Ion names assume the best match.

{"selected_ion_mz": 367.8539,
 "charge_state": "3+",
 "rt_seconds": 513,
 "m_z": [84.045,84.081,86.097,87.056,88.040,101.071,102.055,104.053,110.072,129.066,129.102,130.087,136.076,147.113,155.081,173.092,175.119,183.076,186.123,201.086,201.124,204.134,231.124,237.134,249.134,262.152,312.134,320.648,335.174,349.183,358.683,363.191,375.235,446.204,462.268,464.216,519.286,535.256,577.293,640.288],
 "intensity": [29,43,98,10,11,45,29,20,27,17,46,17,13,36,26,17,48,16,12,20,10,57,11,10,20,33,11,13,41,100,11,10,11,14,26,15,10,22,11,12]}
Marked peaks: 175.119: y1 | 262.152: y2 | 349.183: y3 | 462.268: y4 | 577.293: y5 | 640.288: b5 | 320.648: b5²⁺ | 249.134: b2-NH3 | 312.134: b5-NH3²⁺ | 201.124: int. LS | 84.045: Imm-Q-NH3 | 84.081: Imm-K-NH3 | 86.097: Imm-L/I | 88.040: Imm-D | 101.071: Imm-Q | 104.053: Imm-M | 110.072: Imm-H
Top hit: KHMQDLSSR [99%]
Molecular formula: C44H76N16O15S
Mass error: +0.2 ppm
Matched intensity: 54%
Bond coverage: 5 of 8
Protein: LDL receptor related protein associated protein 1 (LRPAP1, A0A3Q1MD85)
Residues: 350-358
Species: Bos taurus

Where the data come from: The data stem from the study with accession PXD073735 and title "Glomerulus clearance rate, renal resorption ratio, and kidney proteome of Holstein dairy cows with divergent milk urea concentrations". The sample under study is from Bos taurus. Recorded for this sample: strain: German Holstein; material: kidney cortex and medulla; medium: total mixed ration, 15% crude protein. The sample was digested using trypsin. The instrument was Q Exactive HF.